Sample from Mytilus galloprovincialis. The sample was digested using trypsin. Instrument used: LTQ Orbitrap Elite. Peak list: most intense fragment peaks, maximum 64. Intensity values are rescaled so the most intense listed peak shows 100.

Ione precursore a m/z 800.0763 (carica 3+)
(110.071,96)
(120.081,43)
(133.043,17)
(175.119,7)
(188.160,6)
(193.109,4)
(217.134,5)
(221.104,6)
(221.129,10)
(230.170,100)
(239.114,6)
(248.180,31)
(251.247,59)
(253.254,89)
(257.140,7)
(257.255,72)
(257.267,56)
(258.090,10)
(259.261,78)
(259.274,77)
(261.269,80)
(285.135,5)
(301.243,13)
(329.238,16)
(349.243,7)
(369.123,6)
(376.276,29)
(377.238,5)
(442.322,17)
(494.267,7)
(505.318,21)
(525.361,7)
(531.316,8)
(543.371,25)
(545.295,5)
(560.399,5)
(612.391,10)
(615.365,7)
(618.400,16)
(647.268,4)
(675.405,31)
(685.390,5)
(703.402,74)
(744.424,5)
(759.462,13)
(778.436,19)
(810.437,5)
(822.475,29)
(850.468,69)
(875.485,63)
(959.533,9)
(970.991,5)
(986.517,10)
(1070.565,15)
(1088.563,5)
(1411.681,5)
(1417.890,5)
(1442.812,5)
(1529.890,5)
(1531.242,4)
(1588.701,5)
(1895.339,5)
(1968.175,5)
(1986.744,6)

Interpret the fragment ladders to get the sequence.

The precursor at m/z 800.0763 with charge 3+ has a neutral mass of 2397.207 Da.

The y ions, taken from the C-terminus, build up from water plus a proton (19.018):
y1 376.276: +357.258 = K(+229.16)
y2 505.318: +129.042 = E
y3 618.400: +113.082 = L/I
y4 778.436: +160.036 = C(+57.02)
y5 875.485: +97.049 = P
y(n) 1411.681: +536.196 = a stretch that the mass alone does not identify
From the final y ion to the full peptide (MH+): 986.53 = a stretch that the mass alone does not identify

b series, read from the N-terminus, starting from a proton (1.007):
b1 329.238: +328.231 = V with the terminal +229.16
b2 442.322: +113.084 = L/I
b3 543.371: +101.049 = T
b4 703.402: +160.031 = C(+57.02)
b5 850.468: +147.066 = F

The complement of y 1411.681 lies 137.07 from b 850.468: H

The steps fix [TMT6plex]-VLTC[Carbamidomethyl]FH(536.196 Da)PC[Carbamidomethyl]LEK[TMT6plex], where a mass stands for residues that they leave open. L stands for leucine or isoleucine, which have the same mass.

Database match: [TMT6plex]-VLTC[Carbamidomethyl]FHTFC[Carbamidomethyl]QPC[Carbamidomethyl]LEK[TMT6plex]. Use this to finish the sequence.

TFC[Carbamidomethyl]Q weighs 536.205, for the gap of 536.196.
Total: 2397.205 Da calculated, 2397.207 Da from the precursor.

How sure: high
Peak identities: 230.17 -> cleaved tag | 110.07 -> immonium H | 703.40 -> b4 | 850.47 -> b5 | 875.49 -> y5 | 120.08 -> immonium F | 675.41 -> a4 | 376.28 -> y1 | 822.48 -> a5 | 543.37 -> b3 | 505.32 -> y2 | 778.44 -> y4 | 442.32 -> b2 | 133.04 -> immonium C(cam) | 618.40 -> y3 | 329.24 -> b1 | 1070.57 -> b7-H2O | 301.24 -> a1 | 986.52 -> y6-NH3 | 525.36 -> b3-H2O | 494.27 -> b6++ | 1411.68 -> y9 | 685.39 -> b4-H2O